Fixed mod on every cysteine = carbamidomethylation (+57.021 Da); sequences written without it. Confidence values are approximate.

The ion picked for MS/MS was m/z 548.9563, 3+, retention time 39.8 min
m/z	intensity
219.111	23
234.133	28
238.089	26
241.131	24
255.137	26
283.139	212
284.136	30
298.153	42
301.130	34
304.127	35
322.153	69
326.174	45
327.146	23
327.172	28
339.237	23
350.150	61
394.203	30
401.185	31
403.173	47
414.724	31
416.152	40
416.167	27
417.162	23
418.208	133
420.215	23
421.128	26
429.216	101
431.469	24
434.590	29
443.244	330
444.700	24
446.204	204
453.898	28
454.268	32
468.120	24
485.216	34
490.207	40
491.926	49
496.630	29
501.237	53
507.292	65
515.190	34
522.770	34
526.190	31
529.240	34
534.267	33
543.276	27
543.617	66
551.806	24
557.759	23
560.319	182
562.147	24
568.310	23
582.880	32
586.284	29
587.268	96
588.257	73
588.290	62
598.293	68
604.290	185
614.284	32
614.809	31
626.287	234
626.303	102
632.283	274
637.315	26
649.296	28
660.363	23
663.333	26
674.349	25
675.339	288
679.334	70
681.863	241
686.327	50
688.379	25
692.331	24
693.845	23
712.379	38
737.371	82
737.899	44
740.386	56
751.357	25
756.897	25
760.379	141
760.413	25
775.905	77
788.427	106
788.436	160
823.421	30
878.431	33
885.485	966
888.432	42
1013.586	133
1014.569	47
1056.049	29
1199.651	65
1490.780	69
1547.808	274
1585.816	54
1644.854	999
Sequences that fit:
1. PGQYWKPLDGGWIK, probability 0.99
Modifications: none | Formula: C80H113N19O19 | Precursor mass error: +0.6 ppm | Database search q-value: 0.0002 | Protein's organism: Caulobacter vibrioides | Precursor neutral mass: 1643.847 Da | Order taken from the database: G10-K14
Marked peaks: 283.139 -> b3, 301.130 -> GGW internal, 322.153 -> YW-CO internal, 339.237 -> KPL internal, 350.150 -> YW internal, 418.208 -> a4, 420.215 -> b7-H2O^2, 429.216 -> b7^2, 443.244 -> y8^2, 446.204 -> b4, 454.268 -> KPLD internal, 507.292 -> y9^2, 534.267 -> b9-H2O^2, 543.276 -> b9^2, 560.319 -> y5, 604.290 -> a5, 632.283 -> b5, 675.339 -> y6, 681.863 -> y11^2, 737.371 -> y12-NH3^2, 760.379 -> b6, 788.427 -> y7, 885.485 -> y8, 1013.586 -> y9, 1199.651 -> y10, 1490.780 -> y12, 1547.808 -> y13, 1644.854 -> prec

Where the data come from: The material is from Caulobacter vibrioides NA1000. Conditions of this sample: strain: NA1000; material: whole cells. Proteins were cut into peptides with trypsin. Which instrument? timsTOF Pro.